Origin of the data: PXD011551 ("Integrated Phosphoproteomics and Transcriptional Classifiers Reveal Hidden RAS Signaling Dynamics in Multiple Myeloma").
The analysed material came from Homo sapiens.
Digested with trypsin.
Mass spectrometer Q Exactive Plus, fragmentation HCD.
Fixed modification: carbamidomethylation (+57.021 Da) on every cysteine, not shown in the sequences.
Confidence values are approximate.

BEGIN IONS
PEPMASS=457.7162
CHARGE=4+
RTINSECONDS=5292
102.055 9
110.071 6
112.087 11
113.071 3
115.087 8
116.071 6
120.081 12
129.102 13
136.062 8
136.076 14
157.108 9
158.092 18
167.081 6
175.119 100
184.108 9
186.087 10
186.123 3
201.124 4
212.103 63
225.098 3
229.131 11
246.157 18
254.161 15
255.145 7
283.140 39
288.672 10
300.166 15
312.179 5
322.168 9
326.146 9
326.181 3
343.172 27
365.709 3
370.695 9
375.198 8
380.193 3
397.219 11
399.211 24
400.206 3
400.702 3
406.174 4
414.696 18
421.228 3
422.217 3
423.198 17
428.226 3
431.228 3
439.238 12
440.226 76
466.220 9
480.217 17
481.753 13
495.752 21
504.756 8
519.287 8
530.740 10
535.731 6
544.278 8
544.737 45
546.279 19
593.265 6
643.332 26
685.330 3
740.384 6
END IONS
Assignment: RPPRS(+79.97)PGMEPPFSHR 0.99
Formula: C76H119N26O23PS | Theoretical neutral mass: 1826.8400 Da | Mass error: -2.3 ppm | Share of listed intensity explained: 47% | Precursor neutral mass: 1826.836 Da
Labelled peaks: 102.055: Imm-E, 110.071: Imm-H, 112.087: Imm-R-NH3, 120.081: Imm-F, 157.108: y1-H2O, 158.092: y1-NH3, 175.119: y1, 225.098: int. SH, 254.161: b2, 288.672: b5-H3PO4²⁺, 312.179: y2, 322.168: y5²⁺, 365.709: b7-H3PO4²⁺, 370.695: y6²⁺, 399.211: y3, 414.696: b7²⁺, 431.228: b8-H3PO4²⁺, 480.217: b8²⁺, 495.752: b9-H3PO4²⁺, 535.731: b9-H2O²⁺, 544.278: b10-H3PO4²⁺, 544.737: b9²⁺, 546.279: y4, 593.265: b10²⁺, 643.332: y5, 740.384: y6